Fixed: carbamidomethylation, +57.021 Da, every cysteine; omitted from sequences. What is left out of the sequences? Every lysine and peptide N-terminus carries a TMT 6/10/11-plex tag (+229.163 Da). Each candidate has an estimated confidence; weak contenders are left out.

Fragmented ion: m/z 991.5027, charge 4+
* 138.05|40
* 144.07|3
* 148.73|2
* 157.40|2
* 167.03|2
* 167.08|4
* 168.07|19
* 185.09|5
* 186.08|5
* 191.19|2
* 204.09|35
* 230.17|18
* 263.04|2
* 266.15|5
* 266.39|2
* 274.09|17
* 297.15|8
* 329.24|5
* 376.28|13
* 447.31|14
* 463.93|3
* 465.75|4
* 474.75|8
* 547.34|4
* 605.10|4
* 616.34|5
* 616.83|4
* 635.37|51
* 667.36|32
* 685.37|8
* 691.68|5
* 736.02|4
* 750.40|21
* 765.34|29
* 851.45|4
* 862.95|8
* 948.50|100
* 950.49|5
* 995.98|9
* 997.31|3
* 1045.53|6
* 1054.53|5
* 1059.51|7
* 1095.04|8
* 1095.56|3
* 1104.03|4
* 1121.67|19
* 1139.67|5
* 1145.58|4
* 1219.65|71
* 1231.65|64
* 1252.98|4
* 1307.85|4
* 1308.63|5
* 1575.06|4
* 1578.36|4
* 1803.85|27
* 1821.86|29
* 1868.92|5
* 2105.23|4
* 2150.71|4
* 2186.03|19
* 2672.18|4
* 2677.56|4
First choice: VS(+79.97)GPDPKPGSNCSPAQSVLSEVPSVPTN(+0.98)GMAK
Confidence in the match: 90%
Runners-up: none found
PTMs: phosphorylation on S2 and deamidation on N28 | Formula: C158[13C]12H280N40[15N]3O58PS2 | Share of listed intensity explained: 65% | Bonds covered: 12 of 31 | Protein match: Ubiquitin-like modifier-activating enzyme 1 (UBA1, P22314) | Protein positions: 12-43
Labelled peaks:
* 138.05|40 (unknown)
* 144.07|3 (unknown)
* 148.73|2 (unknown)
* 157.40|2 (unknown)
* 167.03|2 (unknown)
* 167.08|4 (internal-SP-H2O)
* 168.07|19 (unknown)
* 185.09|5 (internal-SP)
* 186.08|5 (unknown)
* 191.19|2 (unknown)
* 204.09|35 (unknown)
* 230.17|18 (tag ion)
* 263.04|2 (unknown)
* 266.15|5 (unknown)
* 266.39|2 (unknown)
* 274.09|17 (unknown)
* 297.15|8 (internal-PAQ)
* 329.24|5 (b1+)
* 376.28|13 (y1+)
* 447.31|14 (y2+)
* 463.93|3 (unknown)
* 465.75|4 (y7-H2O++)
* 474.75|8 (y7++)
* 547.34|4 (unknown)
* 605.10|4 (unknown)
* 616.34|5 (unknown)
* 616.83|4 (unknown)
* 635.37|51 (y4+)
* 667.36|32 (b5-H3PO4+)
* 685.37|8 (unknown)
* 691.68|5 (unknown)
* 736.02|4 (unknown)
* 750.40|21 (y5+)
* 765.34|29 (b5+)
* 851.45|4 (y6+)
* 862.95|8 (unknown)
* 948.50|100 (y7+)
* 950.49|5 (unknown)
* 995.98|9 (unknown)
* 997.31|3 (unknown)
* 1045.53|6 (unknown)
* 1054.53|5 (unknown)
* 1059.51|7 (b16++)
* 1095.04|8 (unknown)
* 1095.56|3 (unknown)
* 1104.03|4 (unknown)
* 1121.67|19 (b7-H3PO4+)
* 1139.67|5 (unknown)
* 1145.58|4 (unknown)
* 1219.65|71 (b7+)
* 1231.65|64 (y10+)
* 1252.98|4 (unknown)
* 1307.85|4 (unknown)
* 1308.63|5 (b21-NH3++)
* 1575.06|4 (unknown)
* 1578.36|4 (unknown)
* 1803.85|27 (b13-H2O+)
* 1821.86|29 (b13+)
* 1868.92|5 (unknown)
* 2105.23|4 (unknown)
* 2150.71|4 (unknown)
* 2186.03|19 (unknown)
* 2672.18|4 (unknown)
* 2677.56|4 (unknown)

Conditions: Sample species: Homo sapiens. The digestion used trypsin. Instrument: Q Exactive. Fragments with a clear isotope pattern were recalculated as singly charged ions.